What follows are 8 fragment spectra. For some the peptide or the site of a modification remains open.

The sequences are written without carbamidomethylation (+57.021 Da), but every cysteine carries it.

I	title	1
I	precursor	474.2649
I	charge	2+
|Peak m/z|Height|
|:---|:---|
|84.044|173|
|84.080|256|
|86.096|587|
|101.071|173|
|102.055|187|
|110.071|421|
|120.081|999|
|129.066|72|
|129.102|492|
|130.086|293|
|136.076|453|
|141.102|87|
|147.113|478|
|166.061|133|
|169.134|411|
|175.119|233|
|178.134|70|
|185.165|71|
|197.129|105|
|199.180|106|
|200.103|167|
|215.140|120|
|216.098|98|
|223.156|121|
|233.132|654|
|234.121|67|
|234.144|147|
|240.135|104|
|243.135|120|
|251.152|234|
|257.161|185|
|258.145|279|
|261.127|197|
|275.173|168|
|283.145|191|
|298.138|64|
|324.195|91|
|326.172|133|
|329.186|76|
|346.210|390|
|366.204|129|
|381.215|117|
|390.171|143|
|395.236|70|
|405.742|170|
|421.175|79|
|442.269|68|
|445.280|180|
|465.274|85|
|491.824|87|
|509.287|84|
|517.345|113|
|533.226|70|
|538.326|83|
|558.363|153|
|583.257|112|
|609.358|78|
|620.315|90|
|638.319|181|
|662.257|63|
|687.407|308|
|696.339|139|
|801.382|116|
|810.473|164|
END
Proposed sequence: M(ox)LELVAQK
Confidence: 0.99
Peak labels: 233.13 [a(2)+] | 86.10 [immonium L/I] | 129.10 [y(1)-H2O+] | 147.11 [y(1)+] | 346.21 [y(3)+] | 687.41 [y(6)+] | 130.09 [y(1)-NH3+] | 258.15 [y(2)-NH3+] | 84.08 [immonium K-NH3] | 261.13 [b(2)+] | 102.06 [immonium E] | 257.16 [y(2)-H2O+] | 445.28 [y(4)+] | 101.07 [immonium Q] | 84.04 [immonium E-H2O] | 275.17 [y(2)+] | 558.36 [y(5)+] | 390.17 [b(3)+] | 326.17 [b(3)-CH4SO+] | 197.13 [b(2)-CH4SO+] | 538.33 [b(5)-CH4SO+] | 329.19 [y(3)-NH3+] | 442.27 [precursor-CH4SO++]

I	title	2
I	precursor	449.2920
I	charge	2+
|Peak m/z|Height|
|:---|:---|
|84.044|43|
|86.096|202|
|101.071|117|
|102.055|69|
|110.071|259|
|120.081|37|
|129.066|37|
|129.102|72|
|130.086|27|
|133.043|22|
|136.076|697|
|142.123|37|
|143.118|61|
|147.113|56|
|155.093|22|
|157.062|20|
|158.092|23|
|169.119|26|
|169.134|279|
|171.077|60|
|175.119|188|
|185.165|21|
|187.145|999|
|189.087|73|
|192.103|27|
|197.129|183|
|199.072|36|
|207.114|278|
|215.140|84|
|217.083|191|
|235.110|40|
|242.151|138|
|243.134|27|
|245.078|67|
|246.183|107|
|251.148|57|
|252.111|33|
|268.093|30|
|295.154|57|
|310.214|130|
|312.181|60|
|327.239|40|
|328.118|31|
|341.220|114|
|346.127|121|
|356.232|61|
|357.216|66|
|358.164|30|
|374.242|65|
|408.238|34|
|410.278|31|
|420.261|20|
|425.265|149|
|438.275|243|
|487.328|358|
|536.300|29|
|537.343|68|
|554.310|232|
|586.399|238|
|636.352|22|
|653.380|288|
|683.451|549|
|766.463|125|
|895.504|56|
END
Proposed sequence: TIPVLQVK
Confidence: 0.99
Peak labels: 187.15 [a(2)+] | 683.45 [y(6)+] | 487.33 [y(4)+] | 438.28 [int(PVLQ)] | 586.40 [y(5)+] | 86.10 [immonium L/I] | 197.13 [b(2)-H2O+] | 310.21 [int(IPV)] | 101.07 [immonium Q] | 341.22 [int(VLQ)] | 246.18 [y(2)+] | 215.14 [b(2)+] | 129.10 [y(1)-H2O+] | 537.34 [int(PVLQV)] | 357.22 [y(3)-NH3+] | 374.24 [y(3)+] | 356.23 [y(3)-H2O+] | 147.11 [y(1)+] | 84.04 [immonium Q-NH3] | 130.09 [y(1)-NH3+]

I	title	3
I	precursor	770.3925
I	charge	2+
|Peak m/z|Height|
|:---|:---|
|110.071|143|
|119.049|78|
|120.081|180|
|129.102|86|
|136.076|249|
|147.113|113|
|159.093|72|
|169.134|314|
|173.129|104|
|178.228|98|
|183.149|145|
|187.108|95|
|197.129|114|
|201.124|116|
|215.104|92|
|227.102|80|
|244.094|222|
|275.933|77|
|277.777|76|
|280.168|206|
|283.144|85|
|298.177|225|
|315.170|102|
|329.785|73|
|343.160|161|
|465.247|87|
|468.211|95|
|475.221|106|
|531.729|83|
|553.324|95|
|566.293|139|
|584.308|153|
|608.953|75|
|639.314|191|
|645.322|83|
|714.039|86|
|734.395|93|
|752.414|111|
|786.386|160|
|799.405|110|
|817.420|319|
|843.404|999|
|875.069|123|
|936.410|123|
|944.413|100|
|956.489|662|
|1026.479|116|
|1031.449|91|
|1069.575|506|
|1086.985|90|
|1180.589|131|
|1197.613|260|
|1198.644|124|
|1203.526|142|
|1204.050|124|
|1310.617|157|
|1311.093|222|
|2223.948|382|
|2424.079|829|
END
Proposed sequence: VENLQAECRKHR
Confidence: 0.85
Competing matches: another sequence or form (prob. 0.15)
Peak labels: 956.49 [y(7)+] | 1197.61 [y(9)+] | 343.16 [b(3)+] | 584.31 [b(5)+] | 110.07 [immonium H] | 566.29 [b(5)-H2O+] | 1180.59 [y(9)-NH3+] | 201.12 [a(2)+] | 315.17 [a(3)+] | 944.41 [b(8)+]

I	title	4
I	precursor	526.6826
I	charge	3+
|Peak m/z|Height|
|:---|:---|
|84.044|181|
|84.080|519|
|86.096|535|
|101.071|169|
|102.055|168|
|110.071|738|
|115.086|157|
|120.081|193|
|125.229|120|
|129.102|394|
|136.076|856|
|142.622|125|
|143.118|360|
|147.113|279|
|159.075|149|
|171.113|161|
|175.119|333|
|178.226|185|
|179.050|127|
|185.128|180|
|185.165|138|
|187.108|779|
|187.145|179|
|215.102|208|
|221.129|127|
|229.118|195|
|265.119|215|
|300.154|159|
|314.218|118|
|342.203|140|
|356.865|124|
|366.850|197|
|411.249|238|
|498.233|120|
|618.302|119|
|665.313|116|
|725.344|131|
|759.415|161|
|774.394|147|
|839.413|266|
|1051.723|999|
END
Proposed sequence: unidentified

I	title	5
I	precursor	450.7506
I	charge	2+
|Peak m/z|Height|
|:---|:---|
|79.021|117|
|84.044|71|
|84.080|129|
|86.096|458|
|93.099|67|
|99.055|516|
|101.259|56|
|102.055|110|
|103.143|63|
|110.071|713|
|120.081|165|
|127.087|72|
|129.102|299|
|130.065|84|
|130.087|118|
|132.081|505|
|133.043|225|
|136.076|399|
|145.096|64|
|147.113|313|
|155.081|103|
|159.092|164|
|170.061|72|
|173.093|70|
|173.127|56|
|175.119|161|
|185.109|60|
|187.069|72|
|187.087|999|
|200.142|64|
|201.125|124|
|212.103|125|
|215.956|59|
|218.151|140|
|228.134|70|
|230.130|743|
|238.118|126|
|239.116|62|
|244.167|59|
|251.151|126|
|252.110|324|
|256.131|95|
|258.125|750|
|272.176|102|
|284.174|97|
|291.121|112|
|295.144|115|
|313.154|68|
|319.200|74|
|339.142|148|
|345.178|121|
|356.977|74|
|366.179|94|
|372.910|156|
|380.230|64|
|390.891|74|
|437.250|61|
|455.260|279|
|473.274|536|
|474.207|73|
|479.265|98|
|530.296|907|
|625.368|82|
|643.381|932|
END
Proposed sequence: AWLGPGTAK
Confidence: 0.99
Peak labels: 643.38 [y(7)+] | 530.30 [y(6)+] | 258.13 [b(2)+] | 230.13 [a(2)+] | 473.27 [y(5)+] | 86.10 [immonium L/I] | 147.11 [y(1)+] | 129.10 [y(1)-H2O+] | 455.26 [y(5)-H2O+] | 159.09 [immonium W] | 218.15 [y(2)+] | 84.08 [immonium K-NH3] | 238.12 [int(PGT-H2O)] | 212.10 [int(GPG)] | 201.13 [y(2)-NH3+] | 130.09 [y(1)-NH3+] | 155.08 [int(GP)] | 256.13 [int(PGT)] | 625.37 [y(7)-H2O+] | 319.20 [y(3)+] | 127.09 [int(GP-CO)] | 173.09 [int(TA)] | 228.13 [y(5)-H2O++] | 313.15 [int(GPGT)] | 200.14 [y(2)-H2O+] | 145.10 [int(TA-CO)]

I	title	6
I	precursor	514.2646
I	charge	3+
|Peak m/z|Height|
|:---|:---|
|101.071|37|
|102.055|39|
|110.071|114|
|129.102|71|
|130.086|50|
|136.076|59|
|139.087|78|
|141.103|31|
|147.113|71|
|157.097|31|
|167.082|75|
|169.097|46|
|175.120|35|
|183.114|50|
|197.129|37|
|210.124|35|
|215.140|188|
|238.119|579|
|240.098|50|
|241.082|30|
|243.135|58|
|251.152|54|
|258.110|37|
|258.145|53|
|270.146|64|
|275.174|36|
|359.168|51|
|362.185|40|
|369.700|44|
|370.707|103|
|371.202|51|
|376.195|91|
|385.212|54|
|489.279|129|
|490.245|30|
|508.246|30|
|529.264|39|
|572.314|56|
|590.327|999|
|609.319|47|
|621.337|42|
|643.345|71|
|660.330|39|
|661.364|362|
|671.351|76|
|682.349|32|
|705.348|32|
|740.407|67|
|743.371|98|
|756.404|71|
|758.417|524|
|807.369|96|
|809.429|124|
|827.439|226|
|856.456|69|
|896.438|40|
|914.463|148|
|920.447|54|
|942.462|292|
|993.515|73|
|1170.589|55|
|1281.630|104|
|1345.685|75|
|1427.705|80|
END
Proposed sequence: LEQLHIM(ox)QEQQK
Confidence: 0.99
Peak labels: 215.14 [a(2)+] | 110.07 [immonium H] | 1281.63 [y(10)-NH3+] | 743.37 [y(6)-CH4SO+] | 807.37 [y(6)+] | 1427.71 [y(11)+] | 993.52 [y(8)-CH4SO+] | 147.11 [y(1)+] | 129.10 [y(1)-H2O+] | 856.46 [y(7)-CH4SO+] | 243.14 [b(2)+] | 1170.59 [y(9)+] | 920.45 [y(7)+] | 258.15 [y(2)-NH3+] | 130.09 [y(1)-NH3+] | 621.34 [b(5)+] | 529.26 [y(8)++] | 660.33 [y(5)+] | 102.06 [immonium E] | 101.07 [immonium Q] | 275.17 [y(2)+] | 705.35 [y(11)-H2O++]

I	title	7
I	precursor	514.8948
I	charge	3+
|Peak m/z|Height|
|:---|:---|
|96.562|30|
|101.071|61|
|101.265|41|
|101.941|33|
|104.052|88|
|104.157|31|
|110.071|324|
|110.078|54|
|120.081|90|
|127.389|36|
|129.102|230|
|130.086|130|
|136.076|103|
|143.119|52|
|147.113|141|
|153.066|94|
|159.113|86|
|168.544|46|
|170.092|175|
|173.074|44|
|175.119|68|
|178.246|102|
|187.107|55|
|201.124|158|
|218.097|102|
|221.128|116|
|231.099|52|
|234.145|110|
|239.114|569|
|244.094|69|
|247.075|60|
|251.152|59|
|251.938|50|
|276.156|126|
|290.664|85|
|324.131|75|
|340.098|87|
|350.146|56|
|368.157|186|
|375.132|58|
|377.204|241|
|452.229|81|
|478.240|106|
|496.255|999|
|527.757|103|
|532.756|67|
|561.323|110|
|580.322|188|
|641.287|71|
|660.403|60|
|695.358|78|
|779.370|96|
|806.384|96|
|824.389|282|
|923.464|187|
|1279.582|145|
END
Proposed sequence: NMQDMVEDYRNK
Confidence: 0.99
Peak labels: 824.39 [y(6)+] | 129.10 [y(1)-H2O+] | 580.32 [y(4)+] | 923.46 [y(7)+] | 1279.58 [y(10)-H2O+] | 147.11 [y(1)+] | 130.09 [y(1)-NH3+] | 136.08 [immonium Y] | 527.76 [y(8)++] | 218.10 [a(2)+] | 806.38 [y(6)-H2O+] | 104.05 [immonium M] | 290.66 [y(4)++] | 695.36 [y(5)+] | 101.07 [immonium Q] | 375.13 [int(MQD)]

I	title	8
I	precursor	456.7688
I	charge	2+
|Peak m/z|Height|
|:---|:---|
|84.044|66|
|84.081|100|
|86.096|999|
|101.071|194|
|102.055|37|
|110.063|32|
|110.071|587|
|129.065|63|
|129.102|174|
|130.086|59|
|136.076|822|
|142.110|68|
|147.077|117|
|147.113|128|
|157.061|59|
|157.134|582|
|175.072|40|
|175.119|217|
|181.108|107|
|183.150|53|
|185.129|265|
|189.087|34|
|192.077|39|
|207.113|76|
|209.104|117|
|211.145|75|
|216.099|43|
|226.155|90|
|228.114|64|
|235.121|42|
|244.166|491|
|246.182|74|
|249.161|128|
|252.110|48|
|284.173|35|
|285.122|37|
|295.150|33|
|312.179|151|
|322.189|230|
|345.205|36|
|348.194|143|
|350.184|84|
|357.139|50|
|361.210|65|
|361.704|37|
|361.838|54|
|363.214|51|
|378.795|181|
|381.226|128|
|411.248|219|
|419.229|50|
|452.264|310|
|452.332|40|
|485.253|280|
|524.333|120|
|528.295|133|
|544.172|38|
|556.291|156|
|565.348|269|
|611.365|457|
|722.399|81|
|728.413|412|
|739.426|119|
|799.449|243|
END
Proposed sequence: LAYIAHPK
Confidence: 0.99
Peak labels: 86.10 [immonium L/I] | 136.08 [immonium Y] | 110.07 [immonium H] | 157.13 [a(2)+] | 244.17 [y(2)+] | 728.41 [y(6)+] | 452.26 [y(4)+] | 485.25 [int(YIAH)] | 565.35 [y(5)+] | 185.13 [b(2)+] | 799.45 [y(7)+] | 322.19 [int(IAH)] | 129.10 [y(1)-H2O+] | 348.19 [b(3)+] | 381.23 [y(3)+] | 147.11 [y(1)+] | 209.10 [int(AH)] | 181.11 [int(AH-CO)] | 84.08 [immonium K-NH3] | 226.16 [y(2)-H2O+] | 130.09 [y(1)-NH3+] | 363.21 [y(3)-H2O+] | 419.23 [int(AYIA)] | 235.12 [int(HP)]

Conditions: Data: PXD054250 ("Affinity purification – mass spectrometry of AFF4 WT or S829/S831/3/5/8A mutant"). Species of origin: Homo sapiens. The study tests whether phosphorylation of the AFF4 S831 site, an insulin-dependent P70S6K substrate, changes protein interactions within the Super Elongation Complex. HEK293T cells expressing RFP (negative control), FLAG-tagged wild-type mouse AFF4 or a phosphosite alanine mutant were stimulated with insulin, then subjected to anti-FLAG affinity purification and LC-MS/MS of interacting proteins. The peptides result from digestion with trypsin. Instrument used: Orbitrap Fusion Lumos. Fragment peaks have been charge-reduced to 1+ wherever their charge could be determined.